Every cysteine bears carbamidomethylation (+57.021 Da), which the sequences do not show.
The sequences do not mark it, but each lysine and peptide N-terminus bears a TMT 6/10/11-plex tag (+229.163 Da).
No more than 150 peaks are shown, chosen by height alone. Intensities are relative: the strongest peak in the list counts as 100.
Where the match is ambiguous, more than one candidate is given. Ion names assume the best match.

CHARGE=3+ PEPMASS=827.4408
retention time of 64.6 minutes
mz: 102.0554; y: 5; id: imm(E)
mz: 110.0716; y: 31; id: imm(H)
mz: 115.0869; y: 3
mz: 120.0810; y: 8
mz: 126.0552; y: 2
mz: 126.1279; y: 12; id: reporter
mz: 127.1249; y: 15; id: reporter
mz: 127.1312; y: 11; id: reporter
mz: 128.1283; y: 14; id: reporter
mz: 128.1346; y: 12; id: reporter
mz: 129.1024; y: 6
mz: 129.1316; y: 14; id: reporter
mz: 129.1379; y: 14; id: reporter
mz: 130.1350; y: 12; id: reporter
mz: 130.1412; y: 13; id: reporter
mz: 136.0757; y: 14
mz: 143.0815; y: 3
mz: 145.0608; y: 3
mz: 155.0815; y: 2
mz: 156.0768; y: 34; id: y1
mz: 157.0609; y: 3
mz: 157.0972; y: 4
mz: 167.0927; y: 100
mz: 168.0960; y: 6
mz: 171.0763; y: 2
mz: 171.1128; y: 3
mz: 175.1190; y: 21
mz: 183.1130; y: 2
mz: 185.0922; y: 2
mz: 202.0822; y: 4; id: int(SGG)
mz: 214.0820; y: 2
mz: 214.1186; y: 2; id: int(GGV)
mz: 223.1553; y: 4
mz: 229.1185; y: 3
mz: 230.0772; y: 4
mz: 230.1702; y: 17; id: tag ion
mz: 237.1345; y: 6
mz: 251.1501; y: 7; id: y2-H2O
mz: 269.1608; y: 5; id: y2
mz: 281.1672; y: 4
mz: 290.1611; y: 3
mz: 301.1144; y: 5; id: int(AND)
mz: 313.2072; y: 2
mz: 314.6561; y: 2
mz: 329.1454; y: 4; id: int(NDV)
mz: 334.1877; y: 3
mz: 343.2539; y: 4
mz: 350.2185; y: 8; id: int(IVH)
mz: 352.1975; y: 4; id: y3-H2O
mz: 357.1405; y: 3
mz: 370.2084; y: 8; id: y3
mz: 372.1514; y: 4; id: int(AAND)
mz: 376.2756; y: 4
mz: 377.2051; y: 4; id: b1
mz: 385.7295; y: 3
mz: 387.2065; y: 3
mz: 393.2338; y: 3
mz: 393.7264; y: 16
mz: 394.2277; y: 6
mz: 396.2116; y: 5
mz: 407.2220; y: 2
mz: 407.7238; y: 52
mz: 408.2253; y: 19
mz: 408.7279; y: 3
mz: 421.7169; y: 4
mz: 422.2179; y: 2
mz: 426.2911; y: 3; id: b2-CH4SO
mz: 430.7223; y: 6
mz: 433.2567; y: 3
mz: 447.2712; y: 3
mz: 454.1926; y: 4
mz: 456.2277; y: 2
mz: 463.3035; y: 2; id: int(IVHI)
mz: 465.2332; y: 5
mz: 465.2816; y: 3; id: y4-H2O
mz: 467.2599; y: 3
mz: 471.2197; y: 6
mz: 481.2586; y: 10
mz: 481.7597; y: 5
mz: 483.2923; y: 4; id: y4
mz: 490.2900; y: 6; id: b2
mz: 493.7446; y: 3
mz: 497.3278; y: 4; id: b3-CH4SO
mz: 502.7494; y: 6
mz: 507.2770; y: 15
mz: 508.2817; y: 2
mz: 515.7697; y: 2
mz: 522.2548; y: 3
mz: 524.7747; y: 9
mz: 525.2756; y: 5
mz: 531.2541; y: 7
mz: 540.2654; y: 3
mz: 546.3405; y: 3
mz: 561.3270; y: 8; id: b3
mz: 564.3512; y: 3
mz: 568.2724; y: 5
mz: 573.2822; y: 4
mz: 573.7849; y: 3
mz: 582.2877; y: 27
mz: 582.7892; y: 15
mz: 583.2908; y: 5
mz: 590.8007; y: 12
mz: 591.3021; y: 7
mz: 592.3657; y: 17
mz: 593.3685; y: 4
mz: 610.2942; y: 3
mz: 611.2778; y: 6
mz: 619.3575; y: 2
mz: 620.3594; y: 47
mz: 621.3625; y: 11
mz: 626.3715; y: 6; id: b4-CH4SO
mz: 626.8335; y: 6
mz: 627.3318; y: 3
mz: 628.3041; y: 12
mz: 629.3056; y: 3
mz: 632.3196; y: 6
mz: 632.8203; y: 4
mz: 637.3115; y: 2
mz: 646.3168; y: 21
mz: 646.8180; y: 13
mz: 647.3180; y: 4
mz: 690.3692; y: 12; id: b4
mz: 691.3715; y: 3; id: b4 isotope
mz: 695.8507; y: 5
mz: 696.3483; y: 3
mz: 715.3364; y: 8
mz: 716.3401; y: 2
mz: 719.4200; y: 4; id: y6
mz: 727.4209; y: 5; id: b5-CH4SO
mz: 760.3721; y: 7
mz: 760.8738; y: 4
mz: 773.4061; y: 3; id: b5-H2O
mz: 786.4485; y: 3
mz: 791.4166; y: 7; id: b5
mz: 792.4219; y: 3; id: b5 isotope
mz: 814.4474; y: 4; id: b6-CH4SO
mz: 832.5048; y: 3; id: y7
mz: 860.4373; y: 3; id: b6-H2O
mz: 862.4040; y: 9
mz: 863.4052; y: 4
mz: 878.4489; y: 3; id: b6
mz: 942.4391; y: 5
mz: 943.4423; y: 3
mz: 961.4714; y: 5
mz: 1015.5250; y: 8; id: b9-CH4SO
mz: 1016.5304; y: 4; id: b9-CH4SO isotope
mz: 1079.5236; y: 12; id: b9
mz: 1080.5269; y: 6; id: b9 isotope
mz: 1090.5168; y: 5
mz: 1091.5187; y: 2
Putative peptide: M(ox)IAETSSGGVAANDVIVHITLH (99%)
Modified residues: oxidation on M1
Molecular formula: C104[13C]4H179N28[15N]O35S
Explained intensity: 33%
Cleavages seen: 13 of 21
Organism: Homo sapiens
Order not shown by the fragments: S7-G9, V10-V15, V17-H18

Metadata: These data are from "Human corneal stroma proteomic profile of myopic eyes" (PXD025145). Species: Homo sapiens. Conditions of this sample: run type: fraction series; material: corneal stroma tissue (surgical lenticule); clinical group: myopia; tmt channels: low myopia (3 pools) and high myopia (3 pools); fraction: fraction 5. Enzyme: trypsin. Peptides were fragmented with HCD and the spectra were recorded on Q Exactive.